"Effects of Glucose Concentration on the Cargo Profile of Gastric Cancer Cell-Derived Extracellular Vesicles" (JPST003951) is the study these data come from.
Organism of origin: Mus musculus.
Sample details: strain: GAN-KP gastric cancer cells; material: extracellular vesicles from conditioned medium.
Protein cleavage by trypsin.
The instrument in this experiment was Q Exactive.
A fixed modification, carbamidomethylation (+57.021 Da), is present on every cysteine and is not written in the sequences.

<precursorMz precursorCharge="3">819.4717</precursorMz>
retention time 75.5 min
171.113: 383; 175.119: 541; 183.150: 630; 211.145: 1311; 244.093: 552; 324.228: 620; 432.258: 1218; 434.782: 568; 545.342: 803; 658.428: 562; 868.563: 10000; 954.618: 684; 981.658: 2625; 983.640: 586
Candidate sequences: {"LKDQGSFLTEDQILPLLLGISR": "strong, 90%"}
Modifications: none | Elemental formula: C111H186N28O34 | Calculated monoisotopic mass: 2455.3686 Da | Share of listed intensity explained: 94% | Cleavages seen: 6 of 21 | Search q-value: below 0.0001 | Protein match: Serine/threonine-protein kinase 16 (Stk16, O88697) | Taxon: Mus musculus | Observed mass: 2455.393 Da | Order taken from the database: L1-I13, P15-L16, G19-S21
Peak annotations:
171.113  internal LG
175.119  y1
183.150  internal LP-28
211.145  internal LP
244.093  internal DQ
324.228  internal ILP
432.258  y4
434.782  y8(2+)
545.342  y5
658.428  y6
868.563  y8
981.658  y9